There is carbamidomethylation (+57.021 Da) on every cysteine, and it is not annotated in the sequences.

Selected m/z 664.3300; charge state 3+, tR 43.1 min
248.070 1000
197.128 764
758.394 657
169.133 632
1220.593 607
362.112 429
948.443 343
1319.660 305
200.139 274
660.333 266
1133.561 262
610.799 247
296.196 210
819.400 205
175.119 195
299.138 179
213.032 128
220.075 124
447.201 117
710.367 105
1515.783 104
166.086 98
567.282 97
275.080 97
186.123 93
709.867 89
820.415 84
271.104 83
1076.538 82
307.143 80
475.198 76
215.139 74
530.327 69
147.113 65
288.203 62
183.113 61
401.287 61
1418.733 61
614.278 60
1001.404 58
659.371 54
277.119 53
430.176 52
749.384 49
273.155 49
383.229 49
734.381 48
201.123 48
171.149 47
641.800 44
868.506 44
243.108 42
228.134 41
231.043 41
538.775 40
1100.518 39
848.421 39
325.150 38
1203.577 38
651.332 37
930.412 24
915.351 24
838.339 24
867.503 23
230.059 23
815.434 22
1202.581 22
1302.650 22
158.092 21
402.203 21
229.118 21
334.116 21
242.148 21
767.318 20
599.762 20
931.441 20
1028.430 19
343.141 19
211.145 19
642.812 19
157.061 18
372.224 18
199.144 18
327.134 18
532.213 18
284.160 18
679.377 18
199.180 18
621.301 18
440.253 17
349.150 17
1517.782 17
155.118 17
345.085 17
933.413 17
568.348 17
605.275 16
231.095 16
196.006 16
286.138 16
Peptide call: SCNIPVVSGKECEEIIR with an M+1 precursor, strong, 90%
Molecular formula: C82H140N24O29S2 | Calculated monoisotopic mass: 1988.9659 Da | Share of listed intensity explained: 80% | Species: Homo sapiens | Order taken from the database: S1-C2
What each peak is: 158.092 is y1-NH3 | 169.133 is internal PV-CO | 171.149 is internal VV-CO | 175.119 is y1 | 186.123 is internal GK | 197.128 is internal PV | 199.144 is internal VV | 200.139 is internal NI-CO | 211.145 is internal IP | 220.075 is a2 | 228.134 is internal NI | 230.059 is b2-H2O | 248.070 is b2 | 273.155 is internal SGK | 275.080 is internal CN | 288.203 is y2 | 296.196 is internal PVV | 334.116 is a3 | 345.085 is b3-NH3 | 362.112 is b3 | 372.224 is internal VSGK | 383.229 is internal PVVS | 401.287 is y3 | 440.253 is internal PVVSG | 447.201 is a4 | 475.198 is b4 | 530.327 is y4 | 538.775 is y8(2+) | 567.282 is y9(2+) | 568.348 is internal PVVSGK | 610.799 is y10(2+) | 651.332 is y11-H2O(2+) | 659.371 is y5 | 660.333 is y11(2+) | 709.867 is y12(2+) | 710.367 is y12(2+) 13C | 749.384 is y13-H2O(2+) | 758.394 is y13(2+) | 819.400 is y6 | 948.443 is y7 | 1076.538 is y8 | 1133.561 is y9 | 1202.581 is y10-H2O | 1203.577 is y10-H2O 13C | 1220.593 is y10 | 1319.660 is y11 | 1418.733 is y12 | 1515.783 is y13

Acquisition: The specimen is from Homo sapiens. Sample details: clinical group: rheumatoid arthritis; material: CD14+ monocytes; treatment: tocilizumab; time: 4 months; method: LC-MS/MS Q Exactive. Method used for fragmentation: HCD.